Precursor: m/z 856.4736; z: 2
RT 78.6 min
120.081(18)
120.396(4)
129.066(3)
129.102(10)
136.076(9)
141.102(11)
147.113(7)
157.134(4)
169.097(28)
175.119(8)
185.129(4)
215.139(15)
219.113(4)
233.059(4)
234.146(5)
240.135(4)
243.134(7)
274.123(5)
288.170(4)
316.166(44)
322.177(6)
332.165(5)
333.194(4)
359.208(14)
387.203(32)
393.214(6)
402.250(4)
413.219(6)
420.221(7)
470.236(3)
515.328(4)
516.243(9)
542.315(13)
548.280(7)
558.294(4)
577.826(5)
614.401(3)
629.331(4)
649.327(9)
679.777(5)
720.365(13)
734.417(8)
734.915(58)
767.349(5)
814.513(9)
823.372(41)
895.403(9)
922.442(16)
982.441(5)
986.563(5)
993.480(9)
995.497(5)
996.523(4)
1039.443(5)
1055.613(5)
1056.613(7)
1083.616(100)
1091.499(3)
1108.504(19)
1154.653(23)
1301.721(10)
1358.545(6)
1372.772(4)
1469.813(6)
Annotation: 515.328 = y4, 614.401 = y5, 814.513 = y7, 986.563 = y9, 1083.616 = y10, 542.315 = y10²⁺, 1154.653 = y11, 577.826 = y11²⁺, 1301.721 = y12, 1372.772 = y13, 1469.813 = y14, 243.134 = b2, 558.294 = b5, 629.331 = b6, 322.177 = b3-H2O, 393.214 = b4-H2O, 215.139 = a2, 316.166 = int(PAF), 387.203 = int(PAFA), 120.081 = F immonium
Best match: EIPAFAPGDTVVVQVR[+14.0157] (prob. 0.99)
Mods: methylation on R16 | Bond coverage: 9 of 15 | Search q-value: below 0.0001 | Observed mass: 1710.933 Da | Stretches of unproven order: E1-I2, G8-D9, T10-V11, V13-R16

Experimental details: The proteins underwent trypsin digestion. The fragmentation method was HCD, and the measurements were made on Q Exactive HF-X.